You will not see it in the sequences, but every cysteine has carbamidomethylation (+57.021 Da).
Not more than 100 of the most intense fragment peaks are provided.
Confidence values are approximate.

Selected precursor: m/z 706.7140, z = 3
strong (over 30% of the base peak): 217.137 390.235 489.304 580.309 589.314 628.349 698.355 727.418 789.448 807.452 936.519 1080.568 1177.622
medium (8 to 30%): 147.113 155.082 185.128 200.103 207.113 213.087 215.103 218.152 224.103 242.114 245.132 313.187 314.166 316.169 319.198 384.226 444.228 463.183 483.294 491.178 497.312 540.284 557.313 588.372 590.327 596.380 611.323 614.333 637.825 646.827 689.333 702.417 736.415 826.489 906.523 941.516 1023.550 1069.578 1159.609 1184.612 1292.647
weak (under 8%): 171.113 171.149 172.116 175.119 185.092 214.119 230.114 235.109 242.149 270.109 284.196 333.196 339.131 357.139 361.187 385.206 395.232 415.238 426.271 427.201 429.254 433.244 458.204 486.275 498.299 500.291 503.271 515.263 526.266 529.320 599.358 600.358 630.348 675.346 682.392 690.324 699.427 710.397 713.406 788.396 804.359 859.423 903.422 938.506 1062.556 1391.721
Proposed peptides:
1. MLAQLAVVDPGSFSNVVATAK	99%
Modifications: none | Elemental formula: C94H156N24O29S | Monoisotopic mass: 2117.1191 Da | Cleavages seen: 19 of 20 | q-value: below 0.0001 | Order not fixed by the main ion series: M1-L2
Ion assignments: y1 at 147.113, int PG at 155.082, int AV at 171.113, int DP-CO at 185.092, int LA at 185.128, int AQ at 200.103, int SF-CO at 207.113, int DP at 213.087, int NV at 214.119, int VD at 215.103, a2 at 217.137, y2 at 218.152, int PGS-H2O at 224.103, int SF at 235.109, int PGS at 242.114, int QL at 242.149, b2 at 245.132, int DPG at 270.109, int LAV at 284.196, int LAQ at 313.187, b3 at 316.169, y3 at 319.198, int DPGS at 357.139, int AQLA at 384.226, int AVVD at 385.206, y4 at 390.235, y8++ at 395.232, int LAQL at 426.271, b4-NH3 at 427.201, b4 at 444.228, y5 at 489.304, y10-H2O++ at 503.271, a5 at 529.320, b5-NH3 at 540.284, b5 at 557.313, y12-H2O++ at 580.309, y6 at 588.372, y12++ at 589.314, a6 at 600.358, b6-NH3 at 611.323, b6 at 628.349, y13-H2O++ at 637.825, y13++ at 646.827, a7 at 699.427, y7 at 702.417, b7-NH3 at 710.397, b7 at 727.418, y8 at 789.448, b8 at 826.489, y9 at 936.519, b9 at 941.516, y10 at 1023.550, y11-H2O at 1062.556, y11 at 1080.568, y12-H2O at 1159.609, y12 at 1177.622, y13 at 1292.647, y14 at 1391.721

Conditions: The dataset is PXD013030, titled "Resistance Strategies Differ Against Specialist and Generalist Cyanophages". The sample: organism: Synechococcus; treatment: cyanophage infection. The digest was prepared with trypsin. The instrument in this experiment was Q Exactive; ions were fragmented by HCD.